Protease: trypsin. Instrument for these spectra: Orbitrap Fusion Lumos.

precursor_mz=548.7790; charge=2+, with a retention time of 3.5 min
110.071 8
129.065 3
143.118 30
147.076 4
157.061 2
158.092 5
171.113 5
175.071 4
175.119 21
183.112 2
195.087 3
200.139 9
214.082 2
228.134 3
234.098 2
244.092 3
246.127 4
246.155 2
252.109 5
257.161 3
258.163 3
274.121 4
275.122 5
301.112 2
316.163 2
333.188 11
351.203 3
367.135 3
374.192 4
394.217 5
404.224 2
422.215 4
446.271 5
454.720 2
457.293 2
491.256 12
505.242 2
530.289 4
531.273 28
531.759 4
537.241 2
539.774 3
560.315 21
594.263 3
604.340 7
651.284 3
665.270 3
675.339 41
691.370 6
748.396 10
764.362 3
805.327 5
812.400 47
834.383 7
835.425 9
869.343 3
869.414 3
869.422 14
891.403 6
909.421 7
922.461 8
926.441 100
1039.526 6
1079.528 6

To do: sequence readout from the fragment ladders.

The precursor appears at m/z 548.7790 with charge 2+; its neutral mass is 1095.543 Da.

y series, C-terminal end first, starting from the mass of water plus a proton (19.018):
y1 175.119: +156.101 = R
y2 246.155: +71.036 = A
y3 333.188: +87.033 = S
y4 446.271: +113.083 = L/I
y5 560.315: +114.044 = N
y6 675.339: +115.024 = D
y7 812.400: +137.061 = H
y8 869.422: +57.022 = G
y9 926.441: +57.019 = G
y10 1039.526: +113.085 = L/I
Intact peptide (MH+) less the final y ion: 57.02 = G

In the b series, reading runs from the N-terminus and begins at a proton (1.007):
b2 171.113: +170.106 = maybe A + V, or G + L/I; order not shown
b3 228.134: +57.021 = G
b5 422.215: +194.081 = maybe G + H; order not shown
b6 537.241: +115.026 = D
b7 651.284: +114.043 = N
b8 764.362: +113.078 = L/I
Step from the final b ion to the whole peptide (MH+ - H2O): 314.18 = maybe K + W; order not shown

The peptide that matches is GIGGHDNISAR, with a calculated mass of 1095.542 Da. These steps cannot tell L from I.

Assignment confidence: very strong
Peak labels:
- 175.119: y(1)
- 246.155: y(2)
- 333.188: y(3)
- 446.271: y(4)
- 560.315: y(5)
- 675.339: y(6)
- 812.400: y(7)
- 869.422: y(8)
- 926.441: y(9)
- 1039.526: y(10)
- 171.113: b(2)
- 228.134: b(3)
- 422.215: b(5)
- 537.241: b(6)
- 651.284: b(7)
- 764.362: b(8)
- 158.092: y(1)-NH3
- 316.163: y(3)-NH3
- 909.421: y(9)-NH3
- 454.720: y(9)-H2O 2+
- 143.118: a(2)
- 200.139: a(3)
- 394.217: a(5)
- 539.774: prec-H2O 2+
- 195.087: internal-GH
- 252.109: internal-GGH
- 367.135: internal-HDN
- 110.071: immonium H